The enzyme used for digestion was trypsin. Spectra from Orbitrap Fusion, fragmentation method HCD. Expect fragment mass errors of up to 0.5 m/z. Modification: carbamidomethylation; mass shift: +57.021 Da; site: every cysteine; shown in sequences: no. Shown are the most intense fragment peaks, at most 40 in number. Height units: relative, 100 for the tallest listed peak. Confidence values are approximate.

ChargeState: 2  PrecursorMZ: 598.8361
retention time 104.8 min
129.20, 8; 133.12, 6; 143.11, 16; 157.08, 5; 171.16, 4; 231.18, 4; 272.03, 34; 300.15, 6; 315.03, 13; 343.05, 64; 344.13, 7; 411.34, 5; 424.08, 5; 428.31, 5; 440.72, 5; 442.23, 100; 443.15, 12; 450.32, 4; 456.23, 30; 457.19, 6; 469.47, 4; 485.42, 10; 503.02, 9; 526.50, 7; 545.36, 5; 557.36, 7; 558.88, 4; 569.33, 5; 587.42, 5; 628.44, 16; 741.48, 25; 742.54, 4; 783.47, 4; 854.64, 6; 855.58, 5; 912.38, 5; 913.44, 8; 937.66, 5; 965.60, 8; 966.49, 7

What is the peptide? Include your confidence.
1) (carb)-LDALLADPGIR (90%)

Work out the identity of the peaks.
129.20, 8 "a1"; 133.12, 6 "n/a"; 143.11, 16 "n/a"; 157.08, 5 "n/a"; 171.16, 4 "n/a"; 231.18, 4 "n/a"; 272.03, 34 "b2"; 300.15, 6 "n/a"; 315.03, 13 "a3 or y6++"; 343.05, 64 "b3"; 344.13, 7 "n/a"; 411.34, 5 "n/a"; 424.08, 5 "n/a"; 428.31, 5 "a4"; 440.72, 5 "n/a"; 442.23, 100 "y4"; 443.15, 12 "y4 isotope"; 450.32, 4 "n/a"; 456.23, 30 "b4"; 457.19, 6 "b4 isotope"; 469.47, 4 "n/a"; 485.42, 10 "n/a"; 503.02, 9 "n/a"; 526.50, 7 "n/a"; 545.36, 5 "n/a"; 557.36, 7 "y5"; 558.88, 4 "n/a"; 569.33, 5 "b5"; 587.42, 5 "n/a"; 628.44, 16 "y6"; 741.48, 25 "y7"; 742.54, 4 "y7 isotope"; 783.47, 4 "n/a"; 854.64, 6 "y8"; 855.58, 5 "n/a"; 912.38, 5 "n/a"; 913.44, 8 "n/a"; 937.66, 5 "n/a"; 965.60, 8 "n/a"; 966.49, 7 "n/a"

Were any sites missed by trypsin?
Zero.

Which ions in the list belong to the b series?
b2, b3, b4 and b5.